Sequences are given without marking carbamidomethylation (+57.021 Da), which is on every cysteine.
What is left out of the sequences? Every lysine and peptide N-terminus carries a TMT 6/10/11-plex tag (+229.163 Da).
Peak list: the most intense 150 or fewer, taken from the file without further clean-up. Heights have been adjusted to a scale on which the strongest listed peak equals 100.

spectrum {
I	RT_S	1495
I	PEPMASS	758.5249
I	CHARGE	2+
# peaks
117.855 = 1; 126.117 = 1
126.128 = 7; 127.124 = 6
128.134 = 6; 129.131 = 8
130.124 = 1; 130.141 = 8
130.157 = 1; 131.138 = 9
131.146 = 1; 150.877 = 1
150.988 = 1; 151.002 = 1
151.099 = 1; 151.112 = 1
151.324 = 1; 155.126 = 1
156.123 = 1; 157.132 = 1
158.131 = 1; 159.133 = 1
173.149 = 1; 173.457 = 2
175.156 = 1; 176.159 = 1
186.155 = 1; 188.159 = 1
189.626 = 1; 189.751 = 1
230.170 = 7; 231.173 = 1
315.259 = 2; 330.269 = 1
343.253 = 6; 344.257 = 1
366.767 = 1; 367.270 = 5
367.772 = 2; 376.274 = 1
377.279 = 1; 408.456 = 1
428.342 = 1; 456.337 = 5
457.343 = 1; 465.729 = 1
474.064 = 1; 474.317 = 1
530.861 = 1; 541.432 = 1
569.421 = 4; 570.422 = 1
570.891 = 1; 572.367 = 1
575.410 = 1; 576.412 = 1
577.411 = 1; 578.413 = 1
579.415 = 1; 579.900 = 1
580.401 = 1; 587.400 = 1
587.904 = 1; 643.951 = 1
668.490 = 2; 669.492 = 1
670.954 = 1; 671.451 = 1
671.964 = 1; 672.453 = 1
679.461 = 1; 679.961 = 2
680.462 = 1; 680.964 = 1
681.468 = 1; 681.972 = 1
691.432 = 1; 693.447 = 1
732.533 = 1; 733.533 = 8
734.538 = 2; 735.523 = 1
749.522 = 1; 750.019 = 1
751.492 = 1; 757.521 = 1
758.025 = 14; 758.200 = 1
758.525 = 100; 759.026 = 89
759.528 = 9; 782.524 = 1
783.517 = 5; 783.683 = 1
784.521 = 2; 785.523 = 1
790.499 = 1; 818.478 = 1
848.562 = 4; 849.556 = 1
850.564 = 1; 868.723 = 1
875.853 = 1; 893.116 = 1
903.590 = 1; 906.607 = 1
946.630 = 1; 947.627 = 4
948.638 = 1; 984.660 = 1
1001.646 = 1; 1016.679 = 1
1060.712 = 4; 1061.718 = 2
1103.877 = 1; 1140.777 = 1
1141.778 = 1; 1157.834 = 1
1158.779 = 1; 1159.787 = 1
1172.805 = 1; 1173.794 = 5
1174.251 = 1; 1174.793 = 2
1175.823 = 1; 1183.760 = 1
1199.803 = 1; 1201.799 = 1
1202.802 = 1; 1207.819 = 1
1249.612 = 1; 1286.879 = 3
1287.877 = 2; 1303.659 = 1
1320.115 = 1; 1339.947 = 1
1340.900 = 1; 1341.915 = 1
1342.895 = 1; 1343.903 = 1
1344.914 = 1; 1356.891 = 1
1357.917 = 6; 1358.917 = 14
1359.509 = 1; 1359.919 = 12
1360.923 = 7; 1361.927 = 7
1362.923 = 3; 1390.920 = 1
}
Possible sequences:
  LLLVDKK: confident
Mods: only the fixed ones | Molecular formula: C63[13C]12H133N12[15N]3O16 | Precursor mass error: -1.0 ppm | Bonds covered: 6 of 6 | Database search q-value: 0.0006 | Neutral mass: 1515.035 Da
Explained peaks: 126.117 reporter ion, 126.128 reporter ion, 127.124 reporter ion, 128.134 reporter ion, 129.131 reporter ion, 130.141 reporter ion, 131.138 reporter ion, 131.146 reporter ion, 230.170 tag ion, 231.173 tag ion M+1, 315.259 a1, 343.253 b1, 344.257 b1 M+1, 376.274 y1, 377.279 y1 M+1, 428.342 a2, 456.337 b2, 457.343 b2 M+1, 474.317 y4 2+, 530.861 y5 2+, 541.432 a3, 569.421 b3, 570.422 b3 M+1, 570.891 b6 2+, 587.400 y6 2+, 587.904 y6 2+ M+1, 668.490 b4, 669.492 b4 M+1, 733.533 y2, 734.538 y2 M+1, 749.522 parent-H2O 2+, 750.019 parent-H2O 2+ M+1, 758.525 parent 2+, 759.026 parent 2+ M+1, 759.528 parent 2+ M+2, 783.517 b5, 784.521 b5 M+1, 785.523 b5 M+2, 848.562 y3, 947.627 y4, 948.638 y4 M+1, 1060.712 y5, 1061.718 y5 M+1, 1140.777 b6, 1141.778 b6 M+1, 1173.794 y6, 1174.793 y6 M+1

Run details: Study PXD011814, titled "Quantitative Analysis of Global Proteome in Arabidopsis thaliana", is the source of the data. Source species: Arabidopsis thaliana. The sample: material: seedling. Proteins were digested with trypsin. Fragmentation by HCD; spectra measured on Q Exactive.